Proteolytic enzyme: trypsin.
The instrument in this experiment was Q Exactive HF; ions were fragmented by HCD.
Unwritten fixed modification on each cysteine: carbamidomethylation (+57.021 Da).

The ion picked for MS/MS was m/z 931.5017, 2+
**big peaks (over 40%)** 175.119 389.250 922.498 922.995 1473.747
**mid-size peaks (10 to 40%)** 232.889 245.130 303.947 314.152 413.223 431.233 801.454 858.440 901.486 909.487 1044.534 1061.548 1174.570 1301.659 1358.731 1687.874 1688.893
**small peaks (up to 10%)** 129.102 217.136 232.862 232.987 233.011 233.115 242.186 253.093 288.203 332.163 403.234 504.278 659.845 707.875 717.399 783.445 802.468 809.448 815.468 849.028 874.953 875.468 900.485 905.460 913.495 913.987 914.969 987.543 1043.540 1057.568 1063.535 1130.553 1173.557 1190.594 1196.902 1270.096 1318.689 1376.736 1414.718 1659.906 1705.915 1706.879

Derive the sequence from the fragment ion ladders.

For precursor m/z 931.5017 and charge 2+: neutral mass 1860.989 Da.

y series, reading in from the C-terminus, initial value water plus a proton (19.018):
y1 175.119: +156.101 = R
y2 288.203: +113.084 = L/I
y3 389.250: +101.047 = T
y4 504.278: +115.028 = D
y6 717.399: +213.121 = maybe G + R, or N + V; order not shown
y8 875.468: +158.069 = maybe A + S, or G + T; order not shown
y9 1061.548: +186.080 = W
y10 1190.594: +129.046 = E
y11 1318.689: +128.095 = K
Taking the last y ion from MH+ leaves 543.31 = an open gap

From a start of one proton (1.007), the b ions read from the N-terminal end:
b2 245.130: +244.123 = maybe F + P, or L/I + M; order not shown
b3 332.163: +87.033 = S
b4 431.233: +99.070 = V
b? 801.454: +370.221 = an open gap
b? 987.543: +186.089 = W
b? 1358.731: +371.188 = an open gap
b? 1473.747: +115.016 = D
b? 1687.874: +214.127 = maybe L/I + T; order not shown
From the last b ion up to MH+ less water: 156.11 = R

The complement of y 1318.689 lies 113.08 from b 431.233: L/I

What the steps support is [244.123]SVLKEW[158.069][213.121]DTLR; they leave the rest open. Leu and Ile weigh the same, so both are written L.

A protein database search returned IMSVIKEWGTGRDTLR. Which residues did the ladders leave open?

IM weighs 244.125, for the gap of 244.123.
GT weighs 158.069, for the gap of 158.069.
GR weighs 213.123, for the gap of 213.121.
Peptide mass: 1860.988 Da (calculated).

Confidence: 0.99
Assignments: 175.119: y1; 217.136: a2; 242.186: int IK; 245.130: b2; 288.203: y2; 314.152: b3-H2O; 332.163: b3; 389.250: y3; 403.234: a4; 413.223: b4-H2O; 431.233: b4; 504.278: y4; 659.845: y11²⁺; 707.875: y12-NH3²⁺; 717.399: y6; 783.445: b7-H2O; 801.454: b7; 809.448: y14²⁺; 858.440: y8-NH3; 874.953: y15²⁺; 875.468: y8; 922.498: p-H2O²⁺; 922.995: p-NH3²⁺; 987.543: b8; 1043.540: y9-H2O; 1061.548: y9; 1173.557: y10-NH3; 1174.570: y10-NH3 13C; 1190.594: y10; 1301.659: y11-NH3; 1318.689: y11; 1358.731: b12; 1473.747: b13; 1687.874: b15